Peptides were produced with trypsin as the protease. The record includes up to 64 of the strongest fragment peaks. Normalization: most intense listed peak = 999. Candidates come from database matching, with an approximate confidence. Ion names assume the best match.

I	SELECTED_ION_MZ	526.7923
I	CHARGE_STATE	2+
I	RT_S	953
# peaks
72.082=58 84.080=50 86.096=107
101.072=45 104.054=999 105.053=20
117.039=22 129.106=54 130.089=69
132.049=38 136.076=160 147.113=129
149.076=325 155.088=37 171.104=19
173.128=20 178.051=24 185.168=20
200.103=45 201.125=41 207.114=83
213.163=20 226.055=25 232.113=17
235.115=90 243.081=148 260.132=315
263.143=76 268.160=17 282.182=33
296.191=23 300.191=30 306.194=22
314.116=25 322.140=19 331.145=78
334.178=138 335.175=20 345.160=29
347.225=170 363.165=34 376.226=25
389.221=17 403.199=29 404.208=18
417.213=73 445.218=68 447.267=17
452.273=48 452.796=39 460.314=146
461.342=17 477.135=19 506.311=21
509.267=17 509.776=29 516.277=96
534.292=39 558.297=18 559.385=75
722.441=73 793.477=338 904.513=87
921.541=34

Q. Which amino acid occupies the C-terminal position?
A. K = lysine.

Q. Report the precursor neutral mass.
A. Subtract 1.00728 from the m/z and multiply the result by 2: 1051.570 Da.

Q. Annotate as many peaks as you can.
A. 147.113 (y(1) +K) | 347.225 (y(3) +SI) | 460.314 (y(4) +L) | 559.385 (y(5) +V) | 722.441 (y(6) +Y) | 793.477 (y(7) +A) | 921.541 (y(8) +Q) | 331.145 (b(3) +MQA) | 129.106 (y(1)-H2O) | 130.089 (y(1)-NH3) | 904.513 (y(8)-NH3) | 452.273 (y(8)-H2O(2+)) | 243.081 (b(2)-NH3) | 314.116 (b(3)-NH3) | 232.113 (a(2)) | 173.128 (internal LS-CO) | 185.168 (internal VL-CO) | 200.103 (internal QA) | 201.125 (internal LS) | 213.163 (internal VL) | 263.143 (internal YV) | 282.182 (internal VLS-H2O) | 300.191 (internal VLS) | 334.178 (internal AYV) | 363.165 (internal QAY) | 376.226 (internal YVL) | 447.267 (internal AYVL) | 72.082 (imm(V)) | 84.080 (imm(K-NH3)) | 86.096 (imm(L/I)) | 101.072 (imm(Q)) | 104.054 (imm(M)) | 136.076 (imm(Y)) | 335.175 (internal AYV M+1)

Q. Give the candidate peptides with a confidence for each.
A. MQAYVLSIK
Confidence: confident, 99%